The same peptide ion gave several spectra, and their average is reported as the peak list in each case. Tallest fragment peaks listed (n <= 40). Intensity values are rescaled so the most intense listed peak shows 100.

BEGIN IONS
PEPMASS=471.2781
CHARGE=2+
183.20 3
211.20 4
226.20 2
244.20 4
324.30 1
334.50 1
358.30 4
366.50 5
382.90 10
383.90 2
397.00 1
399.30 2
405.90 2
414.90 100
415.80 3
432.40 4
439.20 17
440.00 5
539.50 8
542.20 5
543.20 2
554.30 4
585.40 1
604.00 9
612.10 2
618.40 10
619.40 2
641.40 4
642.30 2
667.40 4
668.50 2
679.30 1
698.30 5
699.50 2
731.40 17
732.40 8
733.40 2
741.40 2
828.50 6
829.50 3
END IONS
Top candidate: LPLM[+15.9949]INPK, probability 0.99
Molecular formula: C43H76N10O11S
Matched intensity: 63%
Protein match: DNA polymerase I (polA, P00582)
Taxon: Escherichia coli
Fragment assignments:
183.20: a2
211.20: b2
226.20: y2-H2O
244.20: y2
324.30: b3
358.30: y3
414.90: y7++
618.40: y5
619.40: y5 13C
698.30: b6
731.40: y6
732.40: y6 13C
828.50: y7
829.50: y7 13C

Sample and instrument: Organism(s): Escherichia coli. Fragmentation technique: CID. MS2 resolution: low (0.5 m/z tolerance).